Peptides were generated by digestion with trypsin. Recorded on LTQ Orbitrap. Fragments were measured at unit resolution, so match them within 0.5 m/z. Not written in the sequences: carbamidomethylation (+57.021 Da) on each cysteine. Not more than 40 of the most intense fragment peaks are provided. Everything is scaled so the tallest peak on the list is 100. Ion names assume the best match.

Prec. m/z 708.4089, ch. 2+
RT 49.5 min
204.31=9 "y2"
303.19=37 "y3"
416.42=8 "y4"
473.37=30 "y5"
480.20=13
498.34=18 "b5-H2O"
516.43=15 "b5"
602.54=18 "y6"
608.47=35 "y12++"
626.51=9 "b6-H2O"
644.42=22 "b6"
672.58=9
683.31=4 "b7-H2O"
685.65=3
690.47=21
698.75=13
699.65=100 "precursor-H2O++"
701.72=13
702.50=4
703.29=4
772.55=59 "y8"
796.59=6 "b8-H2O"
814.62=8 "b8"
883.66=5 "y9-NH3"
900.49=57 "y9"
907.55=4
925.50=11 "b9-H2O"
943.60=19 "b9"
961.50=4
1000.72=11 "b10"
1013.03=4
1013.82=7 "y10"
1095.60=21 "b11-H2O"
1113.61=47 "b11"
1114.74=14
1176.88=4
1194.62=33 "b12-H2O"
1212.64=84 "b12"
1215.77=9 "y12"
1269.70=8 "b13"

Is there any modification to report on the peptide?
No.

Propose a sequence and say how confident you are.
SLTTLQGLEGIVGK 99%

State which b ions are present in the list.
b5, b6, b8, b9, b10, b11, b12 and b13.

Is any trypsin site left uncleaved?
Count: 0.